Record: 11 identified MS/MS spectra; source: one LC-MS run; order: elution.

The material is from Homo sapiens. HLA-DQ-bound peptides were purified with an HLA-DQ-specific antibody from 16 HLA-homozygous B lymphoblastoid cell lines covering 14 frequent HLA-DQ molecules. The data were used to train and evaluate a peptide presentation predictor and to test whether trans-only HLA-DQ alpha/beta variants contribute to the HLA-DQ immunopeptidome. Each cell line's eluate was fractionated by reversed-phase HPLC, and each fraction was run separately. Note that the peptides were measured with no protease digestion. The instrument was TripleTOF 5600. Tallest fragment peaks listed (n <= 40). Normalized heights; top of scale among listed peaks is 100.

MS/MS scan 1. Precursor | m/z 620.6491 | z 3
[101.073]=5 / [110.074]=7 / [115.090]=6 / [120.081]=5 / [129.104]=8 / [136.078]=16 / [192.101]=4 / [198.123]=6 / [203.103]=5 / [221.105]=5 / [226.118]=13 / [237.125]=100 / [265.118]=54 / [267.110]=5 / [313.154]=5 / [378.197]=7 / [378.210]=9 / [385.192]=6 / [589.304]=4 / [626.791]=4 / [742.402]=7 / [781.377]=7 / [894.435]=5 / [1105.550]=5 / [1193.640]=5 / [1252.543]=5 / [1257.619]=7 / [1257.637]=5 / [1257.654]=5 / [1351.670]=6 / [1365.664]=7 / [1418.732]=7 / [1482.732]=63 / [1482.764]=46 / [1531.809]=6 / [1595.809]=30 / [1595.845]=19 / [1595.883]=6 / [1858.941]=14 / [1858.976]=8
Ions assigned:
ion	m/z
y_3	378.210
y_6	781.377
y_7	894.435
y_10	1257.637
y_13	1595.809
b_2	265.118
b_3	378.197
b_12	1482.732
y_10-64	1193.640
y_12-64	1418.732
y_13-64	1531.809
a_2	237.125
internal-PQ-28	198.123
internal-PQ	226.118
internal-HE	267.110
internal-PQS	313.154
internal-PQSYL	589.304
imm(Q)	101.073
imm(H)	110.074
imm(Y)	136.078
ID: TYLPQSYLIHEHM[Oxidation]VI (prob. 0.90)
Explained intensity: 67%
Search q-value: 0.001
Order taken from the database: T1-Y2, P4-Q5, S6-L8, H10-H12, M13-I15

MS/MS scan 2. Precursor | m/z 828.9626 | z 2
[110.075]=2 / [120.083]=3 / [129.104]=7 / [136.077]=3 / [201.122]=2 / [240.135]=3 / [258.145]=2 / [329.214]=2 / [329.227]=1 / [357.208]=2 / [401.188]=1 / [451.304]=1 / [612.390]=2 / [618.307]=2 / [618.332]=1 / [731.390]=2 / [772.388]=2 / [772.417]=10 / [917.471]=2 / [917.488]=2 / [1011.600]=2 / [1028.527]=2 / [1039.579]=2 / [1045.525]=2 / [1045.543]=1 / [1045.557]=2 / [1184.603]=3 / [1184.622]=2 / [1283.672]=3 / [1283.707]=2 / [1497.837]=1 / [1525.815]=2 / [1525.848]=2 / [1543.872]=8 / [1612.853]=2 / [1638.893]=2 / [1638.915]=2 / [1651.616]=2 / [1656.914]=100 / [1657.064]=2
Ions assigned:
ion	m/z
y_6	618.332
y_7	731.390
y_8	917.488
y_9	1045.543
b_2	201.122
b_3	258.145
b_4	357.208
b_6	612.390
b_9	1039.579
b_14	1525.815
y_9-17	1028.527
y_10-17	1184.622
y_11-17	1283.672
b_3-18	240.135
a_4	329.214
a_9	1011.600
a_14	1497.837
prec	1656.914
ID: VTGVVRQWLSRGGEI (prob. 0.90)
Explained intensity: 68%
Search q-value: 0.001
Order taken from the database: V1-T2, V5-R6, S10-E14

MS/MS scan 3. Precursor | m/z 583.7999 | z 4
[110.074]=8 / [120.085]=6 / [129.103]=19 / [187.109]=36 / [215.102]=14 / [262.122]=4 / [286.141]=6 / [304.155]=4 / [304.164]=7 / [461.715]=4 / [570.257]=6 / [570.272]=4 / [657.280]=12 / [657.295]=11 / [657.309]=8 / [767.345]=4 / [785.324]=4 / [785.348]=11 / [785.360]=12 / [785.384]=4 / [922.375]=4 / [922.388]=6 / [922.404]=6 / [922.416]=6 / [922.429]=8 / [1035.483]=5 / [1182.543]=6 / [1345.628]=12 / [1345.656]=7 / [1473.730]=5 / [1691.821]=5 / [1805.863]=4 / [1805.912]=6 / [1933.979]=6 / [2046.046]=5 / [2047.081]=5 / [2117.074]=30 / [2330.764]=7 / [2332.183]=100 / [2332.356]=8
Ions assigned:
ion	m/z
y_2	304.164
y_4	570.257
y_5	657.295
y_6	785.348
y_7	922.416
y_7^2	461.715
y_8	1035.483
y_9	1182.543
y_10	1345.628
y_11	1473.730
y_13	1691.821
y_14	1805.863
y_15	1933.979
y_16	2047.081
b_2	215.102
b_3	286.141
y_6-18	767.345
a_2	187.109
prec	2332.183
imm(H)	110.074
ID: DVALKNFAKYFLHQSHEER (prob. 0.99)
Explained intensity: 61%
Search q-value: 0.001
Order taken from the database: D1-V2, F7-A8, H16-E17, E18-R19

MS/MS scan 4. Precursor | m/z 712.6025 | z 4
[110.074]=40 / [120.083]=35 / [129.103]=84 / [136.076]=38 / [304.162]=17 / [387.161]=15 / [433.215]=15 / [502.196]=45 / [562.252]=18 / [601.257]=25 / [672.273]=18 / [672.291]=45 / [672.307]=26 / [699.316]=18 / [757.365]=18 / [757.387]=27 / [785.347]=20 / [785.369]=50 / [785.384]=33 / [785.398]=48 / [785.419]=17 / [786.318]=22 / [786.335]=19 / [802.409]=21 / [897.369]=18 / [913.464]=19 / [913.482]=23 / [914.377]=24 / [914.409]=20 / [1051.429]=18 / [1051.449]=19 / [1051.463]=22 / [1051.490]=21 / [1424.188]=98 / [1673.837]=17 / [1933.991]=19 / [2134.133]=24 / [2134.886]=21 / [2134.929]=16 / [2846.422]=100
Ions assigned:
ion	m/z
y_2	304.162
y_3	433.215
y_4	562.252
y_5	699.316
y_6	786.335
y_7	914.409
y_8	1051.449
y_13	1673.837
b_3	387.161
b_4	502.196
b_5	601.257
b_6	672.291
b_7	785.384
b_8	913.482
b_16	1933.991
y_7-17	897.369
a_7	757.387
prec^2	1424.188
imm(H)	110.074
imm(F)	120.083
imm(Y)	136.076
ID: DRDDVALKNFAKYFLHQSHEERE (prob. 0.99)
Explained intensity: 51%
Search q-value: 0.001
Order taken from the database: D1-D3, N9-F10, A11-L15, R22-E23

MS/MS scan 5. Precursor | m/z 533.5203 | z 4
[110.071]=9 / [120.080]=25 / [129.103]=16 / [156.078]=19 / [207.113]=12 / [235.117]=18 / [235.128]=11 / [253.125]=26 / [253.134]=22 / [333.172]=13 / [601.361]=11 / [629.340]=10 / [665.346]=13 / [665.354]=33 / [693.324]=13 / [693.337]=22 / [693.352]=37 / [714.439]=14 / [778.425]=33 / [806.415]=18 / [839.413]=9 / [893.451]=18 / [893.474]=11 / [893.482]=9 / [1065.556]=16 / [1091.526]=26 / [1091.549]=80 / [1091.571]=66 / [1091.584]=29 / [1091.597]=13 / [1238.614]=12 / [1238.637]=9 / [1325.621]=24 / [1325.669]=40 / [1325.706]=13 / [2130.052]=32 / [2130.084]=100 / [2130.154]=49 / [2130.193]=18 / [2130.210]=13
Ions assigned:
ion	m/z
y_1	156.078
y_2	253.134
y_9	1091.549
y_11	1325.669
b_5	693.337
b_6	806.415
b_7	893.451
b_10	1238.614
y_2-18	235.117
b_5-64	629.340
a_5	665.346
a_6	778.425
imm(H)	110.071
imm(F)	120.080
ID: LERM[Oxidation]FLSFPTTKTYFPH (prob. 0.90)
Explained intensity: 35%
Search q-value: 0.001
Order taken from the database: L1-F5, P9-T10, T11-F15

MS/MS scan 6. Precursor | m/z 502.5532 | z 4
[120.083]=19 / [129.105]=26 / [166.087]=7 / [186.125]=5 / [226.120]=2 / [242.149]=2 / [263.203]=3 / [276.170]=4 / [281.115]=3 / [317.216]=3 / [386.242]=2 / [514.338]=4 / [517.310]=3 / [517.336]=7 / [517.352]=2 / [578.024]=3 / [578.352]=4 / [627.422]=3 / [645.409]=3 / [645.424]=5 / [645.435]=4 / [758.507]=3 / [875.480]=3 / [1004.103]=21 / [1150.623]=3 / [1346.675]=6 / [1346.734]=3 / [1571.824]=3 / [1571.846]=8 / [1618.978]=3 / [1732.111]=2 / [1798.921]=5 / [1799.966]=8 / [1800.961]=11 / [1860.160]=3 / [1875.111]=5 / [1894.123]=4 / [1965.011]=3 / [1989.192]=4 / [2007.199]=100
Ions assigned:
ion	m/z
y_3	317.216
y_5	517.336
y_6	645.424
y_7	758.507
y_14	1618.978
y_15^3	578.024
y_16	1860.160
b_2	276.170
b_4	517.310
b_7	875.480
b_9	1150.623
y_6-18	627.422
b_3-18^2	186.125
prec^2	1004.103
prec	2007.199
internal-KSLG	386.242
imm(F)	120.083
y_15^3 13C	578.352
ID: FKLQTKEFQVLKSLGKL (prob. 0.99)
Explained intensity: 62%
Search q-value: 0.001
Order taken from the database: T5-E7, F8-Q9, S13-L14, G15-L17

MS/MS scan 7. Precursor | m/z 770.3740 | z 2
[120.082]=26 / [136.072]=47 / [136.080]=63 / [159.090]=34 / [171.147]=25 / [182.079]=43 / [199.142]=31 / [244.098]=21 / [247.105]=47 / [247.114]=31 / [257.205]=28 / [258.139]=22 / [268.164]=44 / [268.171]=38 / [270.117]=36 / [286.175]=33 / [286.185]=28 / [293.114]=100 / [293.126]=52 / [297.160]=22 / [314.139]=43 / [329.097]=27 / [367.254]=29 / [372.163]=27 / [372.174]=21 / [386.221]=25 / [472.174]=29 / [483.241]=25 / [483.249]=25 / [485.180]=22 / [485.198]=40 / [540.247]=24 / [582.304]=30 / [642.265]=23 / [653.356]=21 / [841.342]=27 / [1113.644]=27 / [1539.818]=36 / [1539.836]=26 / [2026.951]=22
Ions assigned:
ion	m/z
y_1	182.079
y_8	841.342
b_2	199.142
b_3	286.175
y_2-18	293.114
b_3-18	268.164
a_2	171.147
internal-AGWG	372.163
imm(W)	159.090
ID: VVSVAGWGISDGTEY (prob. 0.90)
Explained intensity: 28%
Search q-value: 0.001
Order taken from the database: V4-W7, G8-E14

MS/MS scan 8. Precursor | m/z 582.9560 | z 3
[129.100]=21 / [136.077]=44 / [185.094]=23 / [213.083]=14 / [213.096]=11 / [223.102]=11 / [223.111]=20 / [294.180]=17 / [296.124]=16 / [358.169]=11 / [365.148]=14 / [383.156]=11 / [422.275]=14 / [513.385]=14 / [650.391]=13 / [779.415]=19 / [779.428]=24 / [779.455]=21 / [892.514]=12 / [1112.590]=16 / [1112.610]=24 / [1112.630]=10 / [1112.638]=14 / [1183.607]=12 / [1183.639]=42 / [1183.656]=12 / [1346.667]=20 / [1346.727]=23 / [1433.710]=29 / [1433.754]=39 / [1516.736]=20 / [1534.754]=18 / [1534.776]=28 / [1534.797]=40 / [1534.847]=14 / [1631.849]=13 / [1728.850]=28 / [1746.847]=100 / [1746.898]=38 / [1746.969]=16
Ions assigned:
ion	m/z
y_2	294.180
y_3	422.275
y_5	650.391
y_6	779.428
y_7	892.514
y_9	1112.590
y_10	1183.639
y_11	1346.727
y_12	1433.710
y_13	1534.776
y_14	1631.849
b_2	213.083
y_13-18	1516.736
b_3-18	296.124
b_4-18	383.156
a_2	185.094
prec	1746.847
imm(Y)	136.077
ID: DPTSYAGYIEDLKKF (prob. 0.99)
Explained intensity: 52%
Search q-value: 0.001
Order taken from the database: G7-Y8, D11-L12, K14-F15

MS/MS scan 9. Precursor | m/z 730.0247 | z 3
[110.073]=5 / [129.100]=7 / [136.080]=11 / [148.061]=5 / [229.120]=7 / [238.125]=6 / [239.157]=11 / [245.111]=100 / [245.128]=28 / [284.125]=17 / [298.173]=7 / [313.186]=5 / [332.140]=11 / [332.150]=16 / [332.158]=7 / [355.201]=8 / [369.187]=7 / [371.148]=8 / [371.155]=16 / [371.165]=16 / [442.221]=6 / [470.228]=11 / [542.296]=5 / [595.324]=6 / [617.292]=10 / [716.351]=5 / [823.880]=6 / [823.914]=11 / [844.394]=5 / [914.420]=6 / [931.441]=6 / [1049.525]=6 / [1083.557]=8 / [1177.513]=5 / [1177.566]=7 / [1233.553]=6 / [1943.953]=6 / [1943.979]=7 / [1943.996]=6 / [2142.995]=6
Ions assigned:
ion	m/z
y_1	148.061
y_2	245.111
y_3	332.150
y_5	542.296
y_8^2	442.221
b_4	371.155
b_5	470.228
b_6	617.292
b_7	716.351
b_8	844.394
b_10	1177.513
b_14^2	823.880
b_17	1943.953
b_3-18	238.125
internal-PAD	284.125
internal-PLS	298.173
ID: SPADVFVQWM[Oxidation]QRGQPLSPE (prob. 0.98)
Explained intensity: 52%
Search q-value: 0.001
Order taken from the database: S1-D4, W9-M10, R12-Q14, P15-L16

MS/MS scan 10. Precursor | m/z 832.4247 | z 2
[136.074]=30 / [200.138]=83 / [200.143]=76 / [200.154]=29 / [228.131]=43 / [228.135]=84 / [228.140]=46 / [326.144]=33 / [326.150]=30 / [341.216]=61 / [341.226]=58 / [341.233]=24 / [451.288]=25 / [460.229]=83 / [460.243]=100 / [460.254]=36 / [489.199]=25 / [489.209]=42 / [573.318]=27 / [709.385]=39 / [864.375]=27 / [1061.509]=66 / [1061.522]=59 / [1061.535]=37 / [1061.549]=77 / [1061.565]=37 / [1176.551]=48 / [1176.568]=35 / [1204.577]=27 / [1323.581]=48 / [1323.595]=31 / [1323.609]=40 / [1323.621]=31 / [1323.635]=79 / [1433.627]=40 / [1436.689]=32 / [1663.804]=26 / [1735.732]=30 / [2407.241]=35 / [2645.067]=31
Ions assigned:
ion	m/z
y_4	460.243
y_5	573.318
y_9	1061.522
y_10	1176.551
y_11	1323.621
y_12	1436.689
b_2	228.135
b_3	341.216
b_10	1204.577
a_2	200.138
internal-PNN	326.144
internal-PNNY	489.209
imm(Y)	136.074
ID: NLIFDPNNYLPKES (prob. 0.90)
Explained intensity: 36%
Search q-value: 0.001
Order taken from the database: N1-L2, P6-Y9, P11-S14

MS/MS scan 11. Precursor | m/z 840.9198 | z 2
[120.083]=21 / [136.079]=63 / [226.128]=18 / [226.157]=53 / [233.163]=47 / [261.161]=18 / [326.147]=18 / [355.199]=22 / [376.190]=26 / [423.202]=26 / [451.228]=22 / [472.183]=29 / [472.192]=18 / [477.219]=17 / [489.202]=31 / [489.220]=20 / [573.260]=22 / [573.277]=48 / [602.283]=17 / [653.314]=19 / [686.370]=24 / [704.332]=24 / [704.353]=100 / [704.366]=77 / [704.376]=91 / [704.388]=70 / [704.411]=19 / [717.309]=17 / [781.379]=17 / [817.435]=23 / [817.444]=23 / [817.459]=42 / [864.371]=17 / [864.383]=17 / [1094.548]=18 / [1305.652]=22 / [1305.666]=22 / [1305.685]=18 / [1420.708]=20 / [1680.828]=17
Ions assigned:
ion	m/z
y_6	704.366
y_7	817.444
y_9	1094.548
y_11	1305.652
y_11^2	653.314
y_12	1420.708
b_2	261.161
b_3	376.190
b_7	864.383
y_6-18	686.370
a_2	233.163
prec	1680.828
internal-PNN	326.147
internal-PKE	355.199
internal-PNNY	489.202
internal-PKESM	573.277
imm(F)	120.083
ID: IFDPNNYLPKESML (prob. 0.90)
Explained intensity: 38%
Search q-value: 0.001
Order taken from the database: I1-F2, P4-N5, N6-Y7, P9-L14